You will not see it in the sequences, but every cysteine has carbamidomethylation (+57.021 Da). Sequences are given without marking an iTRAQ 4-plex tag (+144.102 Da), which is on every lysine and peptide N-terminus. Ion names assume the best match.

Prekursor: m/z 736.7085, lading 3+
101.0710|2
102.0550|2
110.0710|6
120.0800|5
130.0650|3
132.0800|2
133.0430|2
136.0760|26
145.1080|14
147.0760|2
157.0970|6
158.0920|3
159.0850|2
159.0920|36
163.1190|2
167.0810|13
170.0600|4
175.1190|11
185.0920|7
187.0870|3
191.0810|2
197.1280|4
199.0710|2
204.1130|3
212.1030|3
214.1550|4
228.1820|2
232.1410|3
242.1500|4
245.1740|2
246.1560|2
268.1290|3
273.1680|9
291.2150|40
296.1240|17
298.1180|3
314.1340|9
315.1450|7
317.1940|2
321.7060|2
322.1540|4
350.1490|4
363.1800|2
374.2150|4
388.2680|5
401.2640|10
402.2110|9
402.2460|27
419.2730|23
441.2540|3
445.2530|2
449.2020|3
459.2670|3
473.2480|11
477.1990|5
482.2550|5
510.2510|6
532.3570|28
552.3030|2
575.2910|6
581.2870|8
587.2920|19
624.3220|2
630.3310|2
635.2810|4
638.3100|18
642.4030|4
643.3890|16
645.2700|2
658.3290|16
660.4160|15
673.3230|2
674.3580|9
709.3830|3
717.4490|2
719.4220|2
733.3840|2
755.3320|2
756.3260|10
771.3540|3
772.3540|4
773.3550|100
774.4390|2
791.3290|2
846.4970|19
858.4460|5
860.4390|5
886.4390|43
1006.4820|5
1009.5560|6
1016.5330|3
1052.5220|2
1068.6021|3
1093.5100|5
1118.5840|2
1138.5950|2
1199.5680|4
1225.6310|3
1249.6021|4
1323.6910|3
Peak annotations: 101.0710 is immonium Q, 102.0550 is immonium E, 136.0760 is immonium Y, 145.1080 is tag ion, 157.0970 is PS-CO internal, 159.0920 is immonium W, 167.0810 is PS-H2O internal, 185.0920 is PS internal, 214.1550 is QI-CO internal, 242.1500 is QI internal, 245.1740 is a1, 273.1680 is b1, 291.2150 is y1, 296.1240 is PSE-H2O internal, 314.1340 is PSE internal, 315.1450 is WQ internal, 322.1540 is YW-CO internal, 350.1490 is YW internal, 374.2150 is a2, 401.2640 is y2-H2O, 402.2110 is b2, 402.2460 is y2-NH3, 419.2730 is y2, 445.2530 is a3, 473.2480 is b3, 477.1990 is PSEY internal, 532.3570 is y3, 587.2920 is b4, 630.3310 is a5, 642.4030 is y4-H2O, 643.3890 is y4-NH3, 658.3290 is b5, 660.4160 is y4, 709.3830 is y10-H2O++, 756.3260 is b6-NH3, 773.3550 is b6, 846.4970 is y5, 858.4460 is a7, 886.4390 is b7, 1009.5560 is y6, 1052.5220 is b9-H2O, 1138.5950 is y7, 1199.5680 is b10, 1225.6310 is y8
Best candidate: QEANADLPSEYWQIQK
P(correct): 99%
Calculated mass: 2207.1102 Da
Precursor mass error: -3.0 ppm
Intensity explained: 74%
Bonds covered: 15 of 15
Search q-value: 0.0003
From protein: Outer dynein arm-docking complex subunit 2 (Odad2, B2RY50)
Residues: 434-449
Neutral mass: 2207.104 Da
Order not fixed by the main ion series: none

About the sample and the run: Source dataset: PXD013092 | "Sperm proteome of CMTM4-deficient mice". Sample organism: Mus musculus. Experimental condition: material: sperm; itraq mix: Cmtm4 knockout and wild type. Digest: trypsin. Data acquired on Q Exactive.